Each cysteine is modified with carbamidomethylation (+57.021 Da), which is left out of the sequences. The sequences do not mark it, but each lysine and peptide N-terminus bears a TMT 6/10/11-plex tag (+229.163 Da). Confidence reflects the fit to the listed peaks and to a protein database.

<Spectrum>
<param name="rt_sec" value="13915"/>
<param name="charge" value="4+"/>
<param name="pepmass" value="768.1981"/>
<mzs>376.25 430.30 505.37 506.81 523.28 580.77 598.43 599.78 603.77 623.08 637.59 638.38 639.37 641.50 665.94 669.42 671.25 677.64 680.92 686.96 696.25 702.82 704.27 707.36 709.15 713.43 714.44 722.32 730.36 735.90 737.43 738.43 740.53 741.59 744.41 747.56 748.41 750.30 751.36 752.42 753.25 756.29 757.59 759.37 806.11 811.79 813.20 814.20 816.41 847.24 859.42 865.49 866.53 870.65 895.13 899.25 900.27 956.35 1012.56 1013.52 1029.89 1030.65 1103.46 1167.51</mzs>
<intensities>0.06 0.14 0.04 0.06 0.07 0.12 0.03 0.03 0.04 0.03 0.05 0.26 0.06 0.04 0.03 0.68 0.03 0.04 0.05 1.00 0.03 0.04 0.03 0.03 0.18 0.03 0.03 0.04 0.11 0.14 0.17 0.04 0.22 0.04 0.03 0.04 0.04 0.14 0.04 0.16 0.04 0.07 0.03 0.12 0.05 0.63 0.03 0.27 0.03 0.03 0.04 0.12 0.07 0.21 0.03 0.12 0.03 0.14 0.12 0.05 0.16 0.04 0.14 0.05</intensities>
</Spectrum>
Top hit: GKLPPGPTPLPIIGNFFQVDM(+15.99)K
Chance of being right: 0.99
Next best: none
Elemental formula: C136[13C]12H236N29[15N]3O35S
Error: -2.4 ppm
Matched intensity: 36%
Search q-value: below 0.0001
Protein: Cytochrome P450 2C13, male-specific (Cyp2c13, P20814)
Position in protein: 27-48
Species: Rattus norvegicus
Measured neutral mass: 3068.763 Da
Peak assignments: b12^2 = 814.20, y3 = 638.38, b3-NH3 = 740.53, b13^2 = 870.65, b10^2 = 709.15, y4 = 737.43, b16^2 = 1029.89, b17^2 = 1103.46, b15^2 = 956.35, y5 = 865.49, b14^2 = 899.25, y6 = 1012.56, y5 M+1 = 866.53, y2 = 523.28, y1 = 376.25, y3 M+1 = 639.37, y6^2 = 506.81, y6 M+1 = 1013.52, b3-NH3 M+1 = 741.59, y4 M+1 = 738.43

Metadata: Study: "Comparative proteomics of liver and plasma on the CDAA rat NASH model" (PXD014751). The sample was prepared from Rattus norvegicus. Recorded for this sample: strain: Han Wistar (RjHan:WI); time: 12 weeks on diet; diet: CDAA and CSAA animals mixed in one TMT plex. The protease used was trypsin. Setup: Orbitrap Fusion Lumos, CID. The fragment scans are low resolution (about ±0.5 m/z).